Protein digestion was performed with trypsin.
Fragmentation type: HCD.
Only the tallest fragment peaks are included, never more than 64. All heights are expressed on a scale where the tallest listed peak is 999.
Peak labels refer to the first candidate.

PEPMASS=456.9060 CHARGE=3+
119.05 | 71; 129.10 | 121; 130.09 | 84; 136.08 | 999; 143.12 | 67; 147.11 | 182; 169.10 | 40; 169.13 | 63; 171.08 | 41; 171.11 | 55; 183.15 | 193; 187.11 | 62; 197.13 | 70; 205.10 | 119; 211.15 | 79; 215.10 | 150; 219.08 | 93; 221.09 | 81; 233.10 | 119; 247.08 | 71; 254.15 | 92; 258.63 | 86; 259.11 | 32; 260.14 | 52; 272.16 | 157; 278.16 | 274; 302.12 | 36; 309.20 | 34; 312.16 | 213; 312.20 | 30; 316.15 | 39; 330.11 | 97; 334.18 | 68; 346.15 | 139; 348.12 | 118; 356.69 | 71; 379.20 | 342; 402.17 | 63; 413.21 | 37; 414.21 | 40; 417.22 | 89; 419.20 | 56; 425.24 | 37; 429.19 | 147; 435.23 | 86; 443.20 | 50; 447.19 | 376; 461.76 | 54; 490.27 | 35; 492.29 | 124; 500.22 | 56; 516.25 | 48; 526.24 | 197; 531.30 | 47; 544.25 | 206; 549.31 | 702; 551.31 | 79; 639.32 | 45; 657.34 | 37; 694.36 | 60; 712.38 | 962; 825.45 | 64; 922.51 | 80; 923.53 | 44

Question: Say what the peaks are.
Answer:
147.11 y1+
278.16 y2+
379.20 y3+
492.29 y4+
549.31 y5+
712.38 y6+
356.69 y6++
922.51 y8+
461.76 y8++
215.10 b2+
346.15 b3+
447.19 b4+
544.25 b5+
657.34 b6+
129.10 y1-H2O+
130.09 y1-NH3+
260.14 y2-H2O+
531.30 y5-H2O+
694.36 y6-H2O+
526.24 b5-H2O+
639.32 b6-H2O+
187.11 a2+
419.20 a4+
516.25 a5+
143.12 int(GL-CO)
171.11 int(GL)
183.15 int(PI-CO)
205.10 int(MT-CO)
211.15 int(PI)
219.08 int(DM-CO)
221.09 int(YG)
233.10 int(MT)
247.08 int(DM)
254.15 int(GLT-H2O)
272.16 int(GLT)
312.20 int(TPI)
330.11 int(DMT-H2O)
334.18 int(IYG)
348.12 int(DMT)
435.23 int(YGLT)
136.08 immonium Y

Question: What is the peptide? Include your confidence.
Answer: VDMTPIYGLTMK
ID confidence: high
Other candidates: -

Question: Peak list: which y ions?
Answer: y1, y2, y3, y4, y5, y6 and y8.